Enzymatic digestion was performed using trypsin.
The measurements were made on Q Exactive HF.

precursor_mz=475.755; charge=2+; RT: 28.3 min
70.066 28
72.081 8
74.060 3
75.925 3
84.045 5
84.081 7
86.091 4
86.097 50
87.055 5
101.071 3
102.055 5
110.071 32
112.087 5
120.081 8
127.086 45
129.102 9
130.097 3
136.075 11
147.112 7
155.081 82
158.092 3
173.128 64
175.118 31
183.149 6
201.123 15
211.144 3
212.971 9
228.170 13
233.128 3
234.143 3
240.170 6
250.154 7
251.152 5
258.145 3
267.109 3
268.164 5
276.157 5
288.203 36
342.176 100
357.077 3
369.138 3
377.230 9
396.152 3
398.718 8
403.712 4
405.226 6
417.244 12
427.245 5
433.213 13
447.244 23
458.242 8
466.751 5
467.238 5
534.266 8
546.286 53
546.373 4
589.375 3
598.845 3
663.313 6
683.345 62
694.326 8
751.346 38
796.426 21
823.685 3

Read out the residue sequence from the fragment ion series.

Precursor neutral mass is 949.495 Da (m/z 475.755, charge state 2+).

y series, read from the C-terminus, starting from water plus a proton (19.018):
y1 175.118: +156.100 = R
y2 288.203: +113.085 = L/I
y3 417.244: +129.041 = E
y4 546.286: +129.042 = E
y5 683.345: +137.059 = H
y6 796.426: +113.081 = L/I
From the end of the y ladder to the whole peptide (MH+): 154.08 = maybe G + P; order not shown

b series, reading in from the N-terminus, initial value a proton (1.007):
b2 155.081: +154.074 = maybe G + P; order not shown
b3 268.164: +113.083 = L/I
b4 405.226: +137.062 = H
b5 534.266: +129.040 = E
b6 663.313: +129.047 = E
Remaining mass between the last b ion and MH+ - H2O: 269.18 = maybe L/I + R; order not shown

Putting the steps together: <gap 154.074>LHEELR. This is not a full sequence. Read L as L or I.

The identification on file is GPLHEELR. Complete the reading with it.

- GP: calculated 154.074, observed 154.074
Calculated mass 949.498 Da; observed 949.495 Da.

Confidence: near certain
Peak identities: 175.12 y(1), 288.20 y(2), 417.24 y(3), 546.29 y(4), 683.35 y(5), 342.18 y(5)(2+), 796.43 y(6), 398.72 y(6)(2+), 447.24 y(7)(2+), 155.08 b(2), 268.16 b(3), 405.23 b(4), 534.27 b(5), 663.31 b(6), 158.09 y(1)-NH3, 250.15 b(3)-H2O, 127.09 a(2), 240.17 a(3), 377.23 a(4), 466.75 p-H2O(2+), 467.24 p-NH3(2+), 183.15 PL-CO internal, 211.14 PL internal, 251.15 LH internal, 267.11 HE internal, 396.15 HEE internal, 70.07 Imm-P, 84.05 Imm-E-H2O, 86.10 Imm-L/I, 102.06 Imm-E, 110.07 Imm-H, 112.09 Imm-R-NH3